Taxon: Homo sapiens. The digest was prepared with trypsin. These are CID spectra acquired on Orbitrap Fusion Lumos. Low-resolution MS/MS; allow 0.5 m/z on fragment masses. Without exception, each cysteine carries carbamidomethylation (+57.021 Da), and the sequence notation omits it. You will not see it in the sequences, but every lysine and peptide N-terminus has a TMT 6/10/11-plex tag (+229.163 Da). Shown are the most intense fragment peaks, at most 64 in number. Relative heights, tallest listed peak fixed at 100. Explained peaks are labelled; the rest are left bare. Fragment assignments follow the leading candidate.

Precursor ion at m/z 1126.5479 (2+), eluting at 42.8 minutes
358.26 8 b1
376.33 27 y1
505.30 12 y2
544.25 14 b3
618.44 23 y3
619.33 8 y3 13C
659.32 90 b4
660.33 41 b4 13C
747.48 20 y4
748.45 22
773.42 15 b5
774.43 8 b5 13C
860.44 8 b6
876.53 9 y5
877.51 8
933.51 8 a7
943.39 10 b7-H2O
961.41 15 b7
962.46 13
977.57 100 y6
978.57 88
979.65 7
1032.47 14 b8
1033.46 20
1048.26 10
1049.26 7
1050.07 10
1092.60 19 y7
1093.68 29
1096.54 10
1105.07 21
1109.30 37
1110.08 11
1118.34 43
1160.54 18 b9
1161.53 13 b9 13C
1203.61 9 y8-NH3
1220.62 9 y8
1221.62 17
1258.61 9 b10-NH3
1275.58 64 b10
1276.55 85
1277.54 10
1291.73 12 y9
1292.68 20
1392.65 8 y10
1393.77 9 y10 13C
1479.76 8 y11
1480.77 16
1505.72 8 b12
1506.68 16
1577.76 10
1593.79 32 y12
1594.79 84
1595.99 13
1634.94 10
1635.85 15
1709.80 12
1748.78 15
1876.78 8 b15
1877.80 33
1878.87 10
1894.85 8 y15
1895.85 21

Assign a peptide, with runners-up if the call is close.
QGEDNSTAQDTEELEK
Match confidence: very strong, 99%

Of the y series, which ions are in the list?
y1, y2, y3, y4, y5, y6, y7, y8, y9, y10, y11, y12 and y15.

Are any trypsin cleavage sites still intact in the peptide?
The peptide contains none.

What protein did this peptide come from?
Protein LYRIC (MTDH, Q86UE4), residues 452 to 467.

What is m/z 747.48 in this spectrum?
m/z 747.48 is due to y4, that is, the last 4 residues (ELEK), charge 1+.